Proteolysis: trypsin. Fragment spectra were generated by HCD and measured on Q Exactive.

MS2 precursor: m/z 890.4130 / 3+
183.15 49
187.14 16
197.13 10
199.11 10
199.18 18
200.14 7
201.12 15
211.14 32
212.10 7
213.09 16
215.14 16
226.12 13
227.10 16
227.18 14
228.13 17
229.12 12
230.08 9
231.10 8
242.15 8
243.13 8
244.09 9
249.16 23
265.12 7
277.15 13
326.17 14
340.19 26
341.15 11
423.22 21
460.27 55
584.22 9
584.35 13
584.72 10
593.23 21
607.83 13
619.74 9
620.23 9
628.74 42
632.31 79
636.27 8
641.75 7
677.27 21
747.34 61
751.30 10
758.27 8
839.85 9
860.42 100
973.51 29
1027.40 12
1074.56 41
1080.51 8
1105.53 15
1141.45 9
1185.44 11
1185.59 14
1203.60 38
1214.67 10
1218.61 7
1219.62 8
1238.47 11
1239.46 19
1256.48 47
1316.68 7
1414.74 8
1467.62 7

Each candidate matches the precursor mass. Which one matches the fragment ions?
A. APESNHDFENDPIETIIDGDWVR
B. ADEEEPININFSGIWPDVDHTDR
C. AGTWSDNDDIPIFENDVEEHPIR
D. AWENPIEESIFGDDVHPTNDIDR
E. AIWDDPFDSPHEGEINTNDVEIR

Candidate A. The number of matched b and y ions is 15 for A, 0 for B, 0 for C, 0 for D and 1 for E.

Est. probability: 99%
Peak identities: 460.27 (y3 +WVR) | 632.31 (y5 +GD) | 747.34 (y6 +D) | 860.42 (y7 +I) | 973.51 (y8 +I) | 1074.56 (y9 +T) | 1203.60 (y10 +E) | 1316.68 (y11 +I) | 636.27 (b6) | 751.30 (b7 +D) | 1027.40 (b9 +FE) | 1141.45 (b10 +N) | 1256.48 (b11 +D) | 628.74 (b11^2) | 677.27 (b12^2 +P) | 1185.59 (y10-H2O) | 1238.47 (b11-H2O) | 1239.46 (b11-NH3) | 619.74 (b11-H2O^2) | 620.23 (b11-NH3^2) | 839.85 (b15-H2O^2) | 183.15 (internal-PI-CO) | 187.14 (internal-TI-CO) | 197.13 (internal-TI-H2O) | 199.11 (internal-PE-CO) | 199.18 (internal-II-CO) | 201.12 (internal-ID-CO) | 211.14 (internal-PI) | 213.09 (internal-DP) | 215.14 (internal-TI) | 227.10 (internal-PE) | 227.18 (internal-II) | 229.12 (internal-ID) | 230.08 (internal-ND) | 231.10 (internal-ET) | 243.13 (internal-IE) | 244.09 (internal-EN) | 326.17 (internal-DPI) | 340.19 (internal-PIE)